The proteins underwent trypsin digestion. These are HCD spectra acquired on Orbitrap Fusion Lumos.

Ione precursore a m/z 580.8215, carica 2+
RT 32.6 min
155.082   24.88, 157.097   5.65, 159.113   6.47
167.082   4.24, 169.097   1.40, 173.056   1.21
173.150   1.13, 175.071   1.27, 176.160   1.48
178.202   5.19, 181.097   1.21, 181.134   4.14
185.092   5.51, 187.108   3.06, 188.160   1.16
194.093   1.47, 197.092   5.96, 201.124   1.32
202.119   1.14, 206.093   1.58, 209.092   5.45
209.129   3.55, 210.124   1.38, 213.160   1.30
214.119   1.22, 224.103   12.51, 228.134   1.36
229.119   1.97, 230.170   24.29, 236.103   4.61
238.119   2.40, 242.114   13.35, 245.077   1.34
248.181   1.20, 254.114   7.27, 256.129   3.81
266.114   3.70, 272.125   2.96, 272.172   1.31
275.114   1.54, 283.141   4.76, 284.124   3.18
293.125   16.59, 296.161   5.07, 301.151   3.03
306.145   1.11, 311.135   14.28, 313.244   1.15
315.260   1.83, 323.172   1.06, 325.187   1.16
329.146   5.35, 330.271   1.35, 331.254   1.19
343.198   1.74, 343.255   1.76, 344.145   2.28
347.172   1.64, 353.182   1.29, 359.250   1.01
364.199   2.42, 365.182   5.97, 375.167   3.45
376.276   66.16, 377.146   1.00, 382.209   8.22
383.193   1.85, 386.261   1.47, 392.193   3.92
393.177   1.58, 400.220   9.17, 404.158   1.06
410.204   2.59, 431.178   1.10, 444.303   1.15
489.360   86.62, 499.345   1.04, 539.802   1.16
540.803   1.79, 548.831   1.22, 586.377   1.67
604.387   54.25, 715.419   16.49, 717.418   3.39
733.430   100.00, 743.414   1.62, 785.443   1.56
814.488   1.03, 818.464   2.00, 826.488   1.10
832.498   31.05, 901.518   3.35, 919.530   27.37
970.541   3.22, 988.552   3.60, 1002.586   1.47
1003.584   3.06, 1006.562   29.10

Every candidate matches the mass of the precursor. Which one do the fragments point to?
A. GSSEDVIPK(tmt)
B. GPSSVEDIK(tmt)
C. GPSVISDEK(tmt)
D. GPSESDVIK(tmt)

Option B: GPSSVEDIK(tmt). Matching the b and y ions to the spectrum gives 1 for A, 10 for B, 5 for C and 6 for D.

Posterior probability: 0.99
Ion assignments: 733.430 (y4+) | 489.360 (y2+) | 376.276 (y1+) | 604.387 (y3+) | 832.498 (y5+) | 1006.562 (y7+) | 919.530 (y6+) | 155.082 (b2+) | 230.170 (whole tag) | 715.419 (y4-H2O+) | 311.135 (b4-H2O+) | 242.114 (b3+) | 224.103 (b3-H2O+) | 254.114 (int PSS-H2O) | 159.113 (int SV-CO) | 157.097 (int PS-CO) | 185.092 (int PS) | 329.146 (b4+) | 167.082 (int PS-H2O) | 988.552 (y7-H2O+) | 901.518 (y6-H2O+) | 187.108 (int SV) | 301.151 (a4+) | 272.125 (int PSS) | 410.204 (b5-H2O+) | 344.145 (int VED) | 229.119 (int VE) | 586.377 (y3-H2O+) | 169.097 (int SV-H2O) | 245.077 (int ED) | 201.124 (int VE-CO) | 175.071 (int SS) | 214.119 (a3+) | 431.178 (int SVED) | 814.488 (y5-H2O+) | 359.250 (y1-NH3+)